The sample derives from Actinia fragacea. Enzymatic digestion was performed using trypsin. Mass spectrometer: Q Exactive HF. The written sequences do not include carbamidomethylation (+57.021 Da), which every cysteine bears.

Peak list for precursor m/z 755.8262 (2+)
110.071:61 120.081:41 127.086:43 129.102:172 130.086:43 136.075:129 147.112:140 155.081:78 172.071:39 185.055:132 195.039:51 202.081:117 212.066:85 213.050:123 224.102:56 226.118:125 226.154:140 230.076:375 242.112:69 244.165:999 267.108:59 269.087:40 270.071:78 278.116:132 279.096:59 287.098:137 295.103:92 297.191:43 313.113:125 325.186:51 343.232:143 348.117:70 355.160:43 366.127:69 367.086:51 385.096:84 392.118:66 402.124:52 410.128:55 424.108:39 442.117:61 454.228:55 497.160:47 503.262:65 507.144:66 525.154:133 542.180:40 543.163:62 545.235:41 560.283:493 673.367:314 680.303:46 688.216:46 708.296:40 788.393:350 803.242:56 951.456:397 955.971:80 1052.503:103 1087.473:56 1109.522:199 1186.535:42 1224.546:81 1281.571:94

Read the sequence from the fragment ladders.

The precursor ion at m/z 755.8262 carries charge 2+, so its neutral mass is 1509.638 Da.

y series from the C-terminal end, starting value H2O + H+ (19.018):
y1 147.112: +128.094 = K
y2 244.165: +97.053 = P
y3 343.232: +99.067 = V
y4 503.262: +160.030 = C(+57.02)
y5 560.283: +57.021 = G
y6 673.367: +113.084 = L/I
y7 788.393: +115.026 = D
y8 951.456: +163.063 = Y
y9 1052.503: +101.047 = T
y10 1109.522: +57.019 = G
y11 1224.546: +115.024 = D
y12 1281.571: +57.025 = G
Intact peptide (MH+) less the final y ion: 229.07 = a gap that may be D + N (this step gives no order)

Reading the b ions from the N-terminus, with a proton (1.007) as the start:
b2 230.076: +229.069 = a gap that may be D + N (this step gives no order)
b3 287.098: +57.022 = G
b4 402.124: +115.026 = D

What the steps support is [229.069]GDGTYDLGCVPK; they leave the rest open. L = Leu or Ile.

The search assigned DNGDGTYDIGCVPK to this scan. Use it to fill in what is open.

DN weighs 229.070, for the gap of 229.069.
Whole peptide: calculated 1509.641 Da, measured 1509.638.

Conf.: 99%
Marked peaks:
mz,ion
129.102,y1-H2O
130.086,y1-NH3
136.075,imm(Y)
147.112,y1
172.071,int(NG)
202.081,a2
212.066,b2-H2O
213.050,b2-NH3
226.154,y2-H2O
230.076,b2
244.165,y2
269.087,b3-H2O
270.071,b3-NH3
279.096,int(YD)
287.098,b3
343.232,y3
385.096,b4-NH3
402.124,b4
442.117,b5-NH3
503.262,y4
542.180,b6-H2O
543.163,b6-NH3
560.283,y5
673.367,y6
788.393,y7
951.456,y8
1052.503,y9
1109.522,y10
1224.546,y11
1281.571,y12